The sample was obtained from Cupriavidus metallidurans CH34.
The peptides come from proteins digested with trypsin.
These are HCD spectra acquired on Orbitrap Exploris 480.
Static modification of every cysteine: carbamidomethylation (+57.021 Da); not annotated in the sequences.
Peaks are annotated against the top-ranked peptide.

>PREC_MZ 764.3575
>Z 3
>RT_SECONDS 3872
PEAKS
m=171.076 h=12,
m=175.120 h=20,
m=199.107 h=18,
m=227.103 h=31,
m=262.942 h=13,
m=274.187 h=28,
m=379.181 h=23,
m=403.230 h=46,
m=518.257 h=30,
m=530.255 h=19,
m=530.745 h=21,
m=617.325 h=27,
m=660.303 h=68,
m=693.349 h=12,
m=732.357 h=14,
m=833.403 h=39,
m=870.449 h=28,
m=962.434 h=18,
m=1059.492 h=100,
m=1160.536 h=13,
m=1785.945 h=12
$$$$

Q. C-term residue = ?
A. Residue: arginine (R).

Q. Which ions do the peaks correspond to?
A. 175.120 [y1]; 199.107 [internal TP]; 227.103 [internal PE]; 274.187 [y2]; 379.181 [b7^2]; 403.230 [y3]; 518.257 [y4]; 530.255 [y9^2]; 617.325 [y5]; 660.303 [b6]; 732.357 [y6]; 833.403 [y7]; 870.449 [b8]; 962.434 [y8]; 1059.492 [y9]; 1160.536 [y10]

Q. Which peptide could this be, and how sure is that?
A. KVMDDAPLTCTPETDVN(+0.98)EVR
Confidence in the match: 99%
Also possible: n/a